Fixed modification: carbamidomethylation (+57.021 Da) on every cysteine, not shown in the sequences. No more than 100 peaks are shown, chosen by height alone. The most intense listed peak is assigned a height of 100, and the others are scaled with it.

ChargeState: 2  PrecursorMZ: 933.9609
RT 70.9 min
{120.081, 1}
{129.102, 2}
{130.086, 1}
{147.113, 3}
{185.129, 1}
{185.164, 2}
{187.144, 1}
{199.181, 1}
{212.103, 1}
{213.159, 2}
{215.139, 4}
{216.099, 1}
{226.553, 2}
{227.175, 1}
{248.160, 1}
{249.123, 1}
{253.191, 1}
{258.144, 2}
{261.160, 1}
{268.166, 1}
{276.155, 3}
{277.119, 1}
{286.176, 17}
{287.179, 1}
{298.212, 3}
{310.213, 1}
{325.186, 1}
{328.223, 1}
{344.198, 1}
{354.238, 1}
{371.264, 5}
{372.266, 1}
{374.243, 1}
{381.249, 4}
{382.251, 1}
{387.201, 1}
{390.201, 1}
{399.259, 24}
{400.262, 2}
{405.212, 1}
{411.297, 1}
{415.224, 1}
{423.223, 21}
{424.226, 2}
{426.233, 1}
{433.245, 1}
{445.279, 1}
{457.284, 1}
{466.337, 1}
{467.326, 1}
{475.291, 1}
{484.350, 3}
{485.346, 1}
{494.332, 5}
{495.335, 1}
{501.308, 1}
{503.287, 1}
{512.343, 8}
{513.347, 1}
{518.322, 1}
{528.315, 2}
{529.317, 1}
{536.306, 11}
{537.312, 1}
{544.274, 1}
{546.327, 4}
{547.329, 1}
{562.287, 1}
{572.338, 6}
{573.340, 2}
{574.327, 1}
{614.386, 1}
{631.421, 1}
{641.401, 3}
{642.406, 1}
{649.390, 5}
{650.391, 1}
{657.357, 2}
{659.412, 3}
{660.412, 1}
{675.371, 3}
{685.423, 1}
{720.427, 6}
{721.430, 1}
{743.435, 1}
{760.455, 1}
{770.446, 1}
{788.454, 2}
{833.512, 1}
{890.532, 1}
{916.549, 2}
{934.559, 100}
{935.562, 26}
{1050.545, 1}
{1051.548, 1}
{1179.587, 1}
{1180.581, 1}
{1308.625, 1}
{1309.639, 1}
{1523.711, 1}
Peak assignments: y5 = 572.34 | y1 = 147.11 | b2 = 213.16 | a2 = 185.16 | y5 isotope = 573.34 | y1-H2O = 129.10 | b3 = 344.20 | y4 = 475.29 | y9 = 1050.55 | y10 = 1179.59 | y11 = 1308.63 | y11 isotope = 1309.64 | y1-NH3 = 130.09 | y2 = 248.16 | y13 = 1523.71 | y10 isotope = 1180.58 | y9 isotope = 1051.55 | y6 = 685.42
Peptide matches:
1. VIMSQEQ[Deamidated]SDYIPNLTK (confidence 90%)
Modified residues: deamidation on Q7
Formula: C81H131N19O29S
Error: -0.4 ppm
Backbone bonds with an ion: 10 of 15
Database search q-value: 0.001
Species: Fervidobacterium pennivorans
Measured neutral mass: 1865.907 Da
Stretches of unproven order: V1-I2, S4-Q5, S8-Y10, N13-L14

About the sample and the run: Source species: Fervidobacterium pennivorans DSM 9078. The sample: strain: DSM 9078; genome: CP003260. Protein digestion was performed with trypsin. Instrument of acquisition: Orbitrap Exploris 480.